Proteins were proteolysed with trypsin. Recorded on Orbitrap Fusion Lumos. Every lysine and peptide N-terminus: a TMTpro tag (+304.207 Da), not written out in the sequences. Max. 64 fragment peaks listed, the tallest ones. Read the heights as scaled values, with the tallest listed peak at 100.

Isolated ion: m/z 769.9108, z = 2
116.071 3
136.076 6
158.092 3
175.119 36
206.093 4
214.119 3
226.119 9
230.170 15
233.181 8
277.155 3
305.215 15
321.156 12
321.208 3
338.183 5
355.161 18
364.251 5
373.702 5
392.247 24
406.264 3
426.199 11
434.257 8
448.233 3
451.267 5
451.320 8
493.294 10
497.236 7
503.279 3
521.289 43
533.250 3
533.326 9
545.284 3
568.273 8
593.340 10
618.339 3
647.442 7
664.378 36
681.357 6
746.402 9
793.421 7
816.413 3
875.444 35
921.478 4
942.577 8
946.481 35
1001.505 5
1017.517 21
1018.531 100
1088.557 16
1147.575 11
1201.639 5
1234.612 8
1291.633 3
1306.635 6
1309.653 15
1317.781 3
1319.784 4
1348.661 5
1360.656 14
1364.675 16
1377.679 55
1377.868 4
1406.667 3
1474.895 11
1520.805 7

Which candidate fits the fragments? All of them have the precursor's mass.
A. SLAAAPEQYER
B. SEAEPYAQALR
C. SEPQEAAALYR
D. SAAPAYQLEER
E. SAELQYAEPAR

Best fit: C

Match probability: 99%
Interpreted peaks: 1018.531 -> y9, 521.289 -> b2, 664.378 -> y6, 175.119 -> y1, 946.481 -> b6, 875.444 -> b5, 392.247 -> b1, 1017.517 -> b7, 355.161 -> int(EPQ), 1088.557 -> b8, 305.215 -> cleaved tag, 321.156 -> y2-NH3, 1147.575 -> y10, 426.199 -> int(PQEA), 493.294 -> a2, 593.340 -> y5, 226.119 -> int(PQ), 746.402 -> b4, 568.273 -> int(PQEAAA), 793.421 -> y7, 497.236 -> int(PQEAA), 136.076 -> imm Y, 451.267 -> y3, 1201.639 -> b9, 364.251 -> a1, 338.183 -> y2, 1001.505 -> y9-NH3, 921.478 -> y8, 503.279 -> b2-H2O, 158.092 -> y1-NH3, 277.155 -> int(LY), 214.119 -> int(AAA), 618.339 -> b3